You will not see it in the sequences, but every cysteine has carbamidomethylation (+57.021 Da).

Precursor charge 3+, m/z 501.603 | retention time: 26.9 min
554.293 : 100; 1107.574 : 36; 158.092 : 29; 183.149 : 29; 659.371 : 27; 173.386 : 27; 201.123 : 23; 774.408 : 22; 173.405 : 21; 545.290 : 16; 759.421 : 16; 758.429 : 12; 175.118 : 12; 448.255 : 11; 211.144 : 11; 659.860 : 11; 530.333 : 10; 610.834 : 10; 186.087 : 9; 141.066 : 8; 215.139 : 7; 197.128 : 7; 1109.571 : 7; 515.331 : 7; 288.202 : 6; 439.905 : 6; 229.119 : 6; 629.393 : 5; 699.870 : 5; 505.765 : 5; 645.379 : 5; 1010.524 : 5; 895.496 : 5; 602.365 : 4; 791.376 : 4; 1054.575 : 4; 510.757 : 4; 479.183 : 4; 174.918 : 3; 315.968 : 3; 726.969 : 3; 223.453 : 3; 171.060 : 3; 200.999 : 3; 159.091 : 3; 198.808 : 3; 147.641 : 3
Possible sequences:
1. NAPIPDHEVIIER (almost certain)
PTMs: none | Molecular formula: C66H107N19O21 | Monoisotopic mass: 1501.7889 Da | Bond coverage: 9 of 12 | Species: Ferrimicrobium acidiphilum
Fragment ions: {"y9^2": 554.29, "y9": 1107.57, "a2": 158.09, "int. PI-CO": 183.15, "y11^2": 659.37, "int. EV-CO": 201.12, "y9-H2O^2": 545.29, "y6": 758.43, "y1": 175.12, "y7^2": 448.26, "int. PI": 211.14, "y4": 530.33, "y10^2": 610.83, "b2": 186.09, "int. EV": 229.12, "y5": 629.39, "y8^2": 505.77, "y8": 1010.52, "y7": 895.50}

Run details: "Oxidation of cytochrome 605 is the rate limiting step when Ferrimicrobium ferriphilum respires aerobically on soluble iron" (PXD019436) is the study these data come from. Taxonomy: Ferrimicrobium acidiphilum DSM 19497. The sample: run type: fraction series; strain: DSM 19497; material: cells; fraction: basic reverse phase fraction 05. Proteolysis: trypsin. The fragmentation method was HCD, and the measurements were made on Orbitrap Fusion.